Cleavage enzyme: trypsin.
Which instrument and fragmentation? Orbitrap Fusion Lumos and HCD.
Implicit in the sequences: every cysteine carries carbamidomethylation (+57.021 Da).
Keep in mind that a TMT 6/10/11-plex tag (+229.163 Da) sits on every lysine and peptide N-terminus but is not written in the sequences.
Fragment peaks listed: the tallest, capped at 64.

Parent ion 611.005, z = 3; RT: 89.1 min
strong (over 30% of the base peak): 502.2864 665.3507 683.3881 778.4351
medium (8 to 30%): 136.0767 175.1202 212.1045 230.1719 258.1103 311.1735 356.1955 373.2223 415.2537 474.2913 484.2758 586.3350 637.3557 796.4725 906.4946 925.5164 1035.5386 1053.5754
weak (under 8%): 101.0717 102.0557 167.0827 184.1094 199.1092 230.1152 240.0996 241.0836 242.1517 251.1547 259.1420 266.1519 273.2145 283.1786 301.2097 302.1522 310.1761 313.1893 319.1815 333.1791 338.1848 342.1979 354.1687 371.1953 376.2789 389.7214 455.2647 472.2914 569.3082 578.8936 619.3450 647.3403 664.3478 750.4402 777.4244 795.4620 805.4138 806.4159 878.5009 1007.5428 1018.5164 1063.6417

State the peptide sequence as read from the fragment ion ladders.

Precursor (3+) at m/z 611.005: neutral mass 1829.993 Da.

In the y series, reading runs from the C-terminus and begins at water plus a proton (19.018):
y1 175.1202: +156.1024 = R
y3 373.2223: +198.1021 = a mass that would fit P + T
y4 472.2914: +99.0691 = V
y5 586.3350: +114.0436 = N
y6 683.3881: +97.0531 = P
y7 796.4725: +113.0844 = L/I
y8 925.5164: +129.0439 = E
y9 1053.5754: +128.0590 = Q
Difference between MH+ and the last y ion: 777.43 = a gap of unknown composition

b series read N-terminus first; origin at a proton (1.007):
b1 301.2097: +300.2024 = A with the terminal +229.16
b2 415.2537: +114.0440 = N
b3 502.2864: +87.0327 = S
b4 665.3507: +163.0643 = Y
b5 778.4351: +113.0844 = L/I
b6 906.4946: +128.0595 = Q
b7 1035.5386: +129.0440 = E

That gives ANSYLQELPNV<gap 198.1021>R; these steps do not settle the rest. L is written for L/I.

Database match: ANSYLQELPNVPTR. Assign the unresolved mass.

Gap 198.1021 -> PT (198.100)
Calculated mass 1829.984 Da; observed 1829.993 Da.

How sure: very strong, 99%
Marked peaks:
101.0717	imm Q
102.0557	imm E
136.0767	imm Y
175.1202	y1
184.1094	int. PN-CO
199.1092	int. PT
212.1045	int. PN
230.1152	int. QE-CO
230.1719	intact tag
240.0996	int. QE-H2O
242.1517	int. LQ
258.1103	int. QE
259.1420	y2-NH3
273.2145	a1
301.2097	b1
311.1735	int. PNV
342.1979	y6^2
356.1955	y3-NH3
371.1953	int. LQE
373.2223	y3
415.2537	b2
455.2647	y4-NH3
472.2914	y4
474.2913	a3
484.2758	b3-H2O
502.2864	b3
569.3082	y5-NH3
586.3350	y5
637.3557	a4
647.3403	b4-H2O
665.3507	b4
683.3881	y6
750.4402	a5
778.4351	b5
796.4725	y7
878.5009	a6
906.4946	b6
925.5164	y8
1007.5428	a7
1018.5164	b7-NH3
1035.5386	b7
1053.5754	y9